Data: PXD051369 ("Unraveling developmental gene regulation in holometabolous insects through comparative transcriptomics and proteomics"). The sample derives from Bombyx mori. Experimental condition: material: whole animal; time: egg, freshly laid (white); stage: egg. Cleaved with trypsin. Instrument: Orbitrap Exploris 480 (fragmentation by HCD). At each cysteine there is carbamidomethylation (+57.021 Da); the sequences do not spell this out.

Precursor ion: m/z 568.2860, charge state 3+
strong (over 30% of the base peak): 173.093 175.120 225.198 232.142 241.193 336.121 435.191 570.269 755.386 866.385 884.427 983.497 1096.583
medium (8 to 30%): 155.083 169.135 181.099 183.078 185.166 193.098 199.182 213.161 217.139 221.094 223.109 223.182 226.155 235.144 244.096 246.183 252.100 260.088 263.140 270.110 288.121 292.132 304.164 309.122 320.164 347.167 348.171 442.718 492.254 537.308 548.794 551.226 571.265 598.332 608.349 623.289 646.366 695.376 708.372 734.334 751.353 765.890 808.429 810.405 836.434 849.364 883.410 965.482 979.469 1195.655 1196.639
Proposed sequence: TADGYVIVEGKHEER (prob. 0.99)
Mods: none | Molecular formula: C73H115N21O26 | Error: +2.3 ppm | Share of listed intensity explained: 61% | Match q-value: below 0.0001 | Protein match: Heat shock protein hsp20.1 (Hsp20.1, Q5R1P6) | Protein positions: 85-99 | Species: Bombyx mori | Observed mass: 1701.836 Da | Order not shown by the fragments: T1-A2, G4-Y5, G10-K11, H12-E13
What each peak is:
* 155.083 = b2-H2O
* 173.093 = b2
* 175.120 = y1
* 185.166 = int(VI-CO)
* 193.098 = int(GY-CO)
* 213.161 = int(VI)
* 221.094 = int(GY)
* 235.144 = int(YV-CO)
* 244.096 = int(ADG)
* 263.140 = int(YV)
* 270.110 = b3-H2O
* 288.121 = b3
* 304.164 = y2
* 320.164 = int(GYV)
* 336.121 = int(DGY)
* 435.191 = int(DGYV)
* 442.718 = y7++
* 492.254 = y8++
* 548.794 = y9++
* 570.269 = y4
* 598.332 = y10++
* 708.372 = y12++
* 755.386 = y6
* 765.890 = y13++
* 884.427 = y7
* 965.482 = y8-H2O
* 983.497 = y8
* 1096.583 = y9
* 1195.655 = y10